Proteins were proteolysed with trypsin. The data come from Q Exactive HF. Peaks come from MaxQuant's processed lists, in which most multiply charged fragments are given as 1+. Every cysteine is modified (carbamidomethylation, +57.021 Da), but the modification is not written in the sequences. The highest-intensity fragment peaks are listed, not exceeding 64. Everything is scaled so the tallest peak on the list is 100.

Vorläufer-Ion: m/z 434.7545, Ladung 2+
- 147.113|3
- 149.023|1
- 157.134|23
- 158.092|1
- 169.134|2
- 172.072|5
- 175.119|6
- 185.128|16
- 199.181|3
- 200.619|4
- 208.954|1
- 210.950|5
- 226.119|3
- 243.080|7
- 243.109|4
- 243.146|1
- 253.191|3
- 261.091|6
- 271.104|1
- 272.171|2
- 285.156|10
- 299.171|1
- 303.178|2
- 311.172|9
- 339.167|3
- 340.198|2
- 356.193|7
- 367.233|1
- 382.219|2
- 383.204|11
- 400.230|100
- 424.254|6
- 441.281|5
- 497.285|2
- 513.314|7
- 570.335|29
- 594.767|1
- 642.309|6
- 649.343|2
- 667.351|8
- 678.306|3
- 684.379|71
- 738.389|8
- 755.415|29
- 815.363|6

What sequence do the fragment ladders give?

Given a precursor m/z of 434.7545 and a charge of 2+, the neutral mass equals 867.494 Da.

Series: y; read from: C-terminus; start: water plus a proton (19.018):
y1 175.119: +156.101 = R
y? 303.178: +128.059 = a gap that fits Q, or A + G (order open)
y? 400.230: +97.052 = P
y? 513.314: +113.084 = L/I
y? 570.335: +57.021 = G
y? 684.379: +114.044 = N
y? 755.415: +71.036 = A
Last y ion to whole peptide (MH+): 113.09 = L/I

b series read N-terminus first; origin at a proton (1.007):
b2 185.128: +184.121 = a gap that fits A + L/I (order open)
b3 299.171: +114.043 = N
b4 356.193: +57.022 = G

That gives LANGLP(128.059 Da)R; these steps do not settle the rest. L is written for L/I.

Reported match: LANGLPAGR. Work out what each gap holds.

Gap 128.059 -> AG (128.059)
Whole peptide: calculated 867.493 Da, measured 867.494.

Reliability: 99%
Assignments: 157.13 is a2; 158.09 is y1-NH3; 172.07 is internal NG; 175.12 is y1; 185.13 is b2; 200.62 is y4²⁺; 226.12 is internal PAG; 243.11 is internal ANG; 285.16 is internal NGL; 299.17 is b3; 303.18 is y3; 339.17 is b4-NH3; 356.19 is b4; 382.22 is y4-H2O; 383.20 is y4-NH3; 400.23 is y4; 513.31 is y5; 570.34 is y6; 667.35 is y7-NH3; 684.38 is y7; 738.39 is y8-NH3; 755.42 is y8